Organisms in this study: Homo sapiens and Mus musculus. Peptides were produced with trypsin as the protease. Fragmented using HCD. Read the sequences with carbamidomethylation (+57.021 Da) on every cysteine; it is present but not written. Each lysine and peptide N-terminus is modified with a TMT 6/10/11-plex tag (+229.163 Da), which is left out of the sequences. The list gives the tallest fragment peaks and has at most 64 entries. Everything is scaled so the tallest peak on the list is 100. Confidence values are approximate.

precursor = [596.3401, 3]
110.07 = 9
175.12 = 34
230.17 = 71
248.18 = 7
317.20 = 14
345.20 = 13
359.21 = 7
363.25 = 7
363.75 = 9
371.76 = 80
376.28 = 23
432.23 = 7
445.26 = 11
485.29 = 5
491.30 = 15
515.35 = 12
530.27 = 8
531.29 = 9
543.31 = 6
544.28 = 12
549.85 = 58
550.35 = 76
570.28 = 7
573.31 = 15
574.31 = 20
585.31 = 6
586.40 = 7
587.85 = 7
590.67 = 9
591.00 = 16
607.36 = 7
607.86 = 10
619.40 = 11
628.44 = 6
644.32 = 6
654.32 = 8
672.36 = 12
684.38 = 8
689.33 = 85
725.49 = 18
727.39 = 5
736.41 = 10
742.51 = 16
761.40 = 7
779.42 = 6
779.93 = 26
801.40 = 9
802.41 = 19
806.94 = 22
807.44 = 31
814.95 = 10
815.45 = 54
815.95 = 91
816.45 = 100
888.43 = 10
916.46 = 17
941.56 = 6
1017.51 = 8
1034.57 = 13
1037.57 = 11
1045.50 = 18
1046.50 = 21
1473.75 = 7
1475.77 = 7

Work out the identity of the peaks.
y1 175.12, whole tag 230.17, b1 317.20, y4-NH3^2 363.25, y4^2 371.76, b2 445.26, y2-NH3 515.35, y7^2 549.85, y7^2 iso1 550.35, b3 574.31, precursor-NH3^3 590.67, precursor-NH3^3 iso1 591.00, y8^2 607.36, y8^2 iso1 607.86, y3-NH3 628.44, b4 689.33, y4-NH3 725.49, y10-NH3^2 727.39, y4 742.51, b5 802.41, b6 916.46, a7 1017.51, b7 1045.50, b7 iso1 1046.50

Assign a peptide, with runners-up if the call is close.
SQEDLNEPIKR
Confidence: confident

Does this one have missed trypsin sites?
The number of missed sites is 1: after K10.

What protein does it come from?
CLIP-associating protein 1 (CLASP1, Q7Z460, Homo sapiens), residues 1196 to 1206 (shared; other genes: 1).

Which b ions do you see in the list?
b1, b2, b3, b4, b5, b6 and b7.

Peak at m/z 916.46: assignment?
m/z 916.46 is labelled b6, which refers to the first 6 residues (SQEDLN), charge 1+.